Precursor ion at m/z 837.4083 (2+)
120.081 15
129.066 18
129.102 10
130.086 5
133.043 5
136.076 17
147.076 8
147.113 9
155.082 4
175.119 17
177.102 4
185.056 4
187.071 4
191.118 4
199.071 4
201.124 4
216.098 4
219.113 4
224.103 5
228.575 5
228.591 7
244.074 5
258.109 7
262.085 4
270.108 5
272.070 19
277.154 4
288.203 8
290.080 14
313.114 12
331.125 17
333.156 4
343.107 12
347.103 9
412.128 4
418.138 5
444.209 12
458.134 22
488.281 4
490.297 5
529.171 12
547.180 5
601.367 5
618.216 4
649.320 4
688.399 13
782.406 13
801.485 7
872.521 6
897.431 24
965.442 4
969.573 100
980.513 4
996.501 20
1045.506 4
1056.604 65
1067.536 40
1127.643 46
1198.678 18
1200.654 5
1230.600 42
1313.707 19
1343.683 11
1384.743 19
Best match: EC[Carbamidomethyl]ADAASPALSLAELR (high)
Modifications: carbamidomethylation on C2
Chemical formula: C69H116N20O26S
Precursor mass error: -4.2 ppm
Explained intensity: 55%
Cleavages seen: 13 of 15
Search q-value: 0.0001
Protein: Colorectal mutant cancer protein (MCC, P23508)
Taxon: Homo sapiens
Neutral mass: 1672.802 Da
Assignments:
| m/z | ion |
|---|---|
| 133.043 | Imm-C(cam) |
| 175.119 | y1 |
| 187.071 | int(AD) |
| 201.124 | int(LS) |
| 258.109 | int(ADA) |
| 262.085 | a2 |
| 272.070 | b2-H2O |
| 288.203 | y2 |
| 290.080 | b2 |
| 343.107 | b3-H2O |
| 347.103 | int(C[Carbamidomethyl]AD) |
| 418.138 | int(C[Carbamidomethyl]ADA) |
| 458.134 | b4-H2O |
| 488.281 | y4 |
| 529.171 | b5-H2O |
| 547.180 | b5 |
| 601.367 | y5 |
| 618.216 | b6 |
| 688.399 | y6 |
| 801.485 | y7 |
| 872.521 | y8 |
| 969.573 | y9 |
| 1056.604 | y10 |
| 1127.643 | y11 |
| 1198.678 | y12 |
| 1313.707 | y13 |
| 1384.743 | y14 |

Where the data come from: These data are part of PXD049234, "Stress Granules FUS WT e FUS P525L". The biological material was derived from Homo sapiens. Proteins were proteolysed with trypsin. Peptides were fragmented with HCD and the spectra were recorded on Orbitrap Exploris 480.